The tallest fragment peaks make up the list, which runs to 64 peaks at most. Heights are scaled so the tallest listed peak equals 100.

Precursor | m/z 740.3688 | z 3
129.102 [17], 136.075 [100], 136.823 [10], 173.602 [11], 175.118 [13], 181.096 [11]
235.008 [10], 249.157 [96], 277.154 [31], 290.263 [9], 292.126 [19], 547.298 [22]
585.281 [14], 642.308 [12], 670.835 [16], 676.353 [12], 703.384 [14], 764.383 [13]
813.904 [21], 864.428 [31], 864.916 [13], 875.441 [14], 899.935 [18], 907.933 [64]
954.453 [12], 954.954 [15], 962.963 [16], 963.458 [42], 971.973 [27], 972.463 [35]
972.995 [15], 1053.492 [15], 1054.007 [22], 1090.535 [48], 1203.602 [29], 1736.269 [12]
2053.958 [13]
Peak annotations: y1 = 175.118; y5 = 547.298; y7 = 703.384; y9 = 875.441; y11 = 1090.535; y12 = 1203.602; y13 2+ = 670.835; y16 2+ = 813.904; y17 2+ = 864.428; y18 2+ = 907.933; y19 2+ = 971.973; y20 2+ = 1053.492; b2 = 277.154; y19-H2O 2+ = 962.963; y19-NH3 2+ = 963.458; a2 = 249.157; int. YQ = 292.126; immonium Y = 136.075
Assignment: IYQSTTNAHINTGDGVGMALR
Est. probability: 0.99
Precursor mass error: +2.0 ppm
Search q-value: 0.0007

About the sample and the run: Digestion protease: trypsin. MS/MS on Orbitrap Exploris 480, fragmentation by HCD.